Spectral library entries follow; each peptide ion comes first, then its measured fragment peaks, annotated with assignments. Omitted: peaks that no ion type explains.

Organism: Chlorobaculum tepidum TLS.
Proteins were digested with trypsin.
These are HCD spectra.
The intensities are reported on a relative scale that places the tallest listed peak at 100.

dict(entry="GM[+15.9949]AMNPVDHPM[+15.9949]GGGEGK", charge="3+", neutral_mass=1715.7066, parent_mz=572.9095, ions=[
    (186.1236, 8, "y2-H2O"),
    (203.0852, 8, "int AM"),
    (204.1341, 41, "y2"),
    (205.0639, 50, "b2"),
    (212.1025, 13, "b3-CH4SO"),
    (219.0792, 10, "int M[+15.9949]A"),
    (276.1012, 42, "b3"),
    (311.1730, 8, "int NPV"),
    (312.1556, 18, "int PVD"),
    (342.6682, 8, "y8-CH4SO(2+)"),
    (374.6682, 15, "y8(2+)"),
    (407.1416, 10, "b4"),
    (449.2136, 7, "int PVDH"),
    (500.7119, 13, "y10(2+)"),
    (504.2412, 17, "y6"),
    (566.7725, 31, "y12-CH4SO(2+)"),
    (587.2799, 8, "y7-CH4SO"),
    (589.7693, 14, "y12-H2O(2+)"),
    (598.7723, 100, "y12(2+)"),
    (623.7961, 14, "y13-CH4SO(2+)"),
    (646.7865, 7, "y13-H2O(2+)"),
    (647.2819, 14, "y13-NH3(2+)"),
    (655.7928, 33, "y13(2+)"),
    (684.3306, 37, "y8-CH4SO"),
    (724.8329, 7, "y15-CH4SO(2+)"),
    (748.3286, 47, "y8"),
    (756.8334, 19, "y15(2+)"),
    (821.3904, 8, "y9-CH4SO"),
    (885.3871, 14, "y9"),
    (936.4141, 11, "y10-CH4SO"),
    (1000.4141, 20, "y10"),
    (1099.4860, 9, "y11"),
    (1132.5336, 15, "y12-CH4SO"),
    (1196.5317, 18, "y12")
])
Confidence: strong
Competing matches: GMAM[+15.9949]NPVDHPM[+15.9949]GGGEGK (very weak)

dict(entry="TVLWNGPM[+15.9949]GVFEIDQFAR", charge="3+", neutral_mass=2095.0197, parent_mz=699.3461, ions=[
    (201.1231, 46, "b2"),
    (244.0927, 7, "int DQ"),
    (246.1555, 11, "y2"),
    (249.1228, 13, "int FE-CO"),
    (272.1758, 5, "int LW-CO"),
    (276.1357, 4, "int QF"),
    (277.1181, 18, "int FE"),
    (300.1705, 10, "int LW"),
    (302.1173, 5, "int GPM[+15.9949]"),
    (314.2075, 12, "b3"),
    (393.2248, 12, "y3"),
    (401.1854, 4, "int PM[+15.9949]GV"),
    (416.1587, 4, "int NGPM[+15.9949]"),
    (504.2568, 10, "y4-NH3"),
    (521.2833, 41, "y4"),
    (636.3107, 46, "y5"),
    (671.3454, 4, "b6"),
    (713.3476, 6, "y12(2+)"),
    (749.3942, 46, "y6"),
    (860.4266, 5, "y7-H2O"),
    (878.4367, 44, "y7"),
    (955.4384, 4, "b9-NH3"),
    (972.4652, 4, "b9"),
    (1025.5048, 100, "y8"),
    (1124.5685, 4, "y9"),
    (1181.5930, 21, "y10")
])
Confidence: very strong

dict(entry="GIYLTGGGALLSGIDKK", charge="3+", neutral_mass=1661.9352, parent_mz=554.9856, ions=[
    (187.1439, 13, "int LT-CO"),
    (197.1288, 12, "int LT-H2O"),
    (199.1803, 27, "int LL-CO"),
    (215.1388, 25, "int LT"),
    (227.1752, 14, "int LL"),
    (243.1087, 16, "int GGGA"),
    (244.1289, 12, "int DK"),
    (249.1596, 100, "int IY-CO"),
    (275.2077, 51, "y2"),
    (277.1548, 29, "int IY"),
    (316.1628, 13, "b3-H2O"),
    (329.1826, 14, "int LTGG"),
    (334.1762, 51, "b3"),
    (373.1710, 9, "int SGID"),
    (390.2356, 23, "y3"),
    (529.8143, 11, "y11(2+)"),
    (558.3242, 42, "y12(2+)"),
    (560.3403, 30, "y5"),
    (608.8484, 82, "y13(2+)"),
    (647.3725, 86, "y6"),
    (665.3898, 28, "y14(2+)"),
    (746.9211, 13, "y15(2+)"),
    (747.4244, 17, "y15(2+) isotope"),
    (760.4559, 69, "y7"),
    (772.3980, 9, "b9-H2O"),
    (873.5402, 56, "y8"),
    (944.5762, 13, "y9"),
    (1001.5978, 22, "y10"),
    (1058.6217, 21, "y11"),
    (1115.6422, 53, "y12"),
    (1216.6888, 49, "y13")
])
Confidence: very strong

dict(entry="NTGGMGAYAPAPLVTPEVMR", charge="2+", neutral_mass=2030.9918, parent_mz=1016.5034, ions=[
    (199.1078, 3, "int TP"),
    (211.1437, 4, "int PL"),
    (216.0973, 6, "b2"),
    (235.1069, 3, "int AY"),
    (328.1502, 3, "int TPE"),
    (330.1412, 3, "b4"),
    (405.2290, 4, "y3"),
    (571.2283, 3, "b7-H2O"),
    (572.2163, 7, "b7-NH3"),
    (631.3237, 13, "y5"),
    (732.3715, 6, "y6"),
    (734.2925, 5, "b8-H2O"),
    (735.2775, 4, "b8-NH3"),
    (831.4417, 5, "y7"),
    (1041.5752, 19, "y9"),
    (1112.6198, 5, "y10"),
    (1209.6660, 100, "y11"),
    (1280.7035, 33, "y12"),
    (1443.7659, 22, "y13"),
    (1514.8093, 6, "y14"),
    (1571.8246, 14, "y15")
])
Confidence: very strong

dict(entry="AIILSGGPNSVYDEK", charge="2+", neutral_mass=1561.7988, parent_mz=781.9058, ions=[
    (185.1281, 100, "b2"),
    (199.1800, 23, "int II-CO"),
    (201.1237, 6, "int LS"),
    (212.1025, 18, "int PN"),
    (227.1753, 20, "int II"),
    (258.1446, 29, "y2-H2O"),
    (269.1242, 6, "int GPN"),
    (276.1555, 25, "y2"),
    (281.1243, 6, "int PNS-H2O"),
    (298.2123, 70, "b3"),
    (299.1349, 10, "int PNS"),
    (314.2076, 7, "int ILS"),
    (326.1467, 11, "int GGPN"),
    (391.1820, 17, "y3"),
    (554.2466, 39, "y4"),
    (653.3145, 12, "y5"),
    (676.2940, 9, "int PNSVYD"),
    (740.3448, 15, "y6"),
    (951.4417, 19, "y8"),
    (1008.4619, 21, "y9"),
    (1065.4832, 28, "y10"),
    (1135.4989, 7, "y11-NH3"),
    (1152.5157, 53, "y11"),
    (1265.5969, 20, "y12"),
    (1266.6042, 21, "y12 isotope")
])
Confidence: very strong